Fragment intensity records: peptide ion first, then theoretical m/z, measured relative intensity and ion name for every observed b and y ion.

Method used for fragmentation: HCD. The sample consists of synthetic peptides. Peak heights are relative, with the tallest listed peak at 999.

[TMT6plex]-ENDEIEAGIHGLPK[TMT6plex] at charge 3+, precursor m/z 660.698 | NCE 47
  359.213:130 b1
  376.276:330 y1
  390.750:10 y5(2+)
  473.256:80 b2
  473.328:999 y2
  586.413:40 y3
  588.283:609 b3
  643.434:110 y4
  717.325:629 b4
  780.493:20 y5
  830.409:200 b5
  959.452:190 b6
  1030.489:70 b7
  1087.510:130 b8
  1200.595:10 b9

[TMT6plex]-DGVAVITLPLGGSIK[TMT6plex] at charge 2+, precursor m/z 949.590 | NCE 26
  345.197:110 b1
  376.276:190 y1
  402.219:30 b2
  489.360:40 y2
  501.287:220 b3
  572.324:210 b4
  576.392:30 y3
  633.413:40 y4
  671.393:400 b5
  690.435:110 y5
  784.477:370 b6
  885.524:250 b7
  900.572:999 y7
  998.608:490 b8
  1013.656:150 y8
  1095.661:10 b9
  1114.703:310 y9
  1208.745:40 b10
  1227.787:220 y10
  1265.767:10 b11
  1326.856:80 y11
  1397.893:120 y12
  1409.820:20 b13
  1522.904:30 b14
  1553.983:40 y14

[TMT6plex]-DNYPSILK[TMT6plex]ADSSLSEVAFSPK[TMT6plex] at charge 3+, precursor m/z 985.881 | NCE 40
  345.197:330 b1
  376.276:420 y1
  459.240:450 b2
  473.328:999 y2
  560.361:420 y3
  622.303:370 b3
  695.411:200 b8(2+)
  707.429:220 y4
  719.356:50 b4
  730.929:70 b9(2+)
  778.466:240 y5
  788.443:450 b10(2+)
  806.388:160 b5
  831.959:70 b11(2+)
  875.475:140 b12(2+)
  877.534:110 y6
  919.472:170 b6
  932.017:80 b13(2+)
  962.543:40 y14(2+)
  975.533:140 b14(2+)
  1006.577:40 y7
  1032.556:140 b7
  1040.054:270 b15(2+)
  1089.588:100 b16(2+)
  1093.609:70 y8
  1125.107:90 b17(2+)
  1167.670:70 y18(2+)
  1198.641:20 b18(2+)
  1206.693:30 y9
  1293.725:30 y10
  1380.757:50 y11
  1566.821:30 y13
  1575.878:20 b10

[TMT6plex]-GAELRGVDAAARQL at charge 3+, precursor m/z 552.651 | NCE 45
  132.102:130 y1
  260.160:50 y2
  287.192:120 b1
  358.229:290 b2
  378.732:170 b5(2+)
  407.243:70 b6(2+)
  416.262:50 y3
  456.777:50 b7(2+)
  487.271:949 b3
  514.290:999 b8(2+)
  528.799:170 y10(2+)
  549.809:300 b9(2+)
  558.336:120 y5
  585.327:450 b10(2+)
  600.355:200 b4
  620.846:200 b11(2+)
  629.373:739 y6
  698.897:20 b12(2+)
  744.400:220 y7
  843.468:20 y8
  900.490:180 y9
  1027.573:30 b8

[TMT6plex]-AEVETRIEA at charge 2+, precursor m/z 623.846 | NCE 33
  219.098:30 y2
  301.207:140 b1
  332.182:40 y3
  430.250:180 b2
  458.258:360 b6(2+)
  488.283:30 y4
  514.801:90 b7(2+)
  529.318:200 b3
  579.322:500 b8(2+)
  589.330:999 y5
  658.361:789 b4
  718.373:60 y6
  759.409:50 b5
  817.441:120 y7
  946.484:110 y8

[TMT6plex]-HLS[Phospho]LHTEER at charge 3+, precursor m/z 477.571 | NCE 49
  175.119:699 y1
  184.118:120 b1(2+)
  240.660:20 b2(2+)
  304.162:579 y2
  336.159:30 y5(2+)
  367.229:999 b1
  433.204:110 y3
  480.313:130 b2
  534.252:390 y4
  671.311:100 y5
  784.395:20 y6

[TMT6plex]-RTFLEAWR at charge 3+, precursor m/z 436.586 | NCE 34
  175.119:749 y1
  193.639:180 b1(2+)
  216.621:20 y3(2+)
  244.163:120 b2(2+)
  317.697:110 b3(2+)
  361.198:240 y2
  374.239:130 b4(2+)
  386.271:20 b1
  432.235:789 y3
  438.761:909 b5(2+)
  474.279:410 b6(2+)
  487.319:10 b2
  561.278:999 y4
  567.319:120 b7(2+)
  634.387:40 b3
  674.362:390 y5
  747.471:40 b4
  821.430:190 y6
  876.514:240 b5
  922.478:160 y7
  947.551:130 b6

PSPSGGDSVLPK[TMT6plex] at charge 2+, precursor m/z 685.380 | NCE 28
  185.092:90 b2
  369.177:30 b4
  376.276:80 y1
  473.328:749 y2
  586.413:340 y3
  593.337:999 y10(2+)
  598.247:90 b7
  636.854:140 y11(2+)
  772.513:140 y5
  784.347:40 b9
  887.540:30 y6
  897.431:70 b10
  944.561:30 y7
  1001.583:50 y8
  1088.615:30 y9
  1185.668:30 y10

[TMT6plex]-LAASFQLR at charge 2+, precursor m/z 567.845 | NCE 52
  175.119:999 y1
  288.203:130 y2
  343.254:579 b1
  414.291:659 b2
  416.262:40 y3
  485.328:619 b3
  563.330:40 y4
  572.361:529 b4
  650.362:20 y5
  719.429:30 b5
  721.399:20 y6
  792.436:40 y7
  847.488:10 b6

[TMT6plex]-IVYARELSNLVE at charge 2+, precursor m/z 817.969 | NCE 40
  148.060:130 y1
  247.129:150 y2
  343.254:629 b1
  442.323:390 b2
  481.287:120 b6(2+)
  537.829:40 b7(2+)
  581.345:130 b8(2+)
  605.386:250 b3
  638.367:999 b9(2+)
  676.423:210 b4
  694.909:290 b10(2+)
  744.443:140 b11(2+)
  832.524:10 b5
  959.516:30 y8
  961.567:20 b6
  1030.553:50 y9
  1074.651:10 b7
  1161.683:20 b8
  1193.616:90 y10
  1275.726:110 b9
  1292.684:160 y11
  1388.810:30 b10

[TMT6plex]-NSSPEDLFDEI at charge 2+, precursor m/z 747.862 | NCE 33
  132.102:60 y1
  261.145:30 y2
  344.213:40 b1
  431.245:60 b2
  518.277:519 b3
  523.240:10 y4
  744.373:150 b5
  859.399:999 b6
  972.484:500 b7
  977.446:10 y8
  1119.552:160 b8
  1234.579:140 b9
  1363.621:30 b10

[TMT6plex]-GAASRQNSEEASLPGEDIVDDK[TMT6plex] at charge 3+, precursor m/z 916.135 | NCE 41
  287.192:100 b1
  336.703:80 b5(2+)
  358.229:140 b2
  376.276:999 y1
  400.732:20 b6(2+)
  409.745:20 y5(2+)
  429.266:160 b3
  457.754:30 b7(2+)
  491.303:599 y2
  501.270:30 b8(2+)
  516.298:110 b4
  565.791:180 b9(2+)
  606.330:420 y3
  608.817:20 y9(2+)
  630.312:470 b10(2+)
  665.831:300 b11(2+)
  672.399:80 b5
  705.398:340 y4
  709.347:410 b12(2+)
  765.889:70 b13(2+)
  800.458:30 b6
  818.482:170 y5
  907.448:20 b16(2+)
  914.501:30 b7
  933.509:70 y6
  964.961:50 b17(2+)
  1001.533:10 b8
  1062.552:30 y7
  1119.573:70 y8
  1130.575:60 b9
  1216.626:140 y9
  1259.618:80 b10
  1330.655:40 b11
  1417.687:70 b12
  1487.779:20 y12
  1530.771:30 b13

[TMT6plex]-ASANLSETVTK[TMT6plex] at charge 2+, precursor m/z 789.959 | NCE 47
  301.207:999 b1
  376.276:480 y1
  388.239:989 b2
  459.276:500 b3
  477.323:340 y2
  573.319:899 b4
  576.392:90 y3
  677.440:80 y4
  686.403:230 b5
  773.435:140 b6
  806.482:30 y5
  893.514:30 y6
  902.478:120 b7
  1003.526:50 b8
  1006.598:10 y7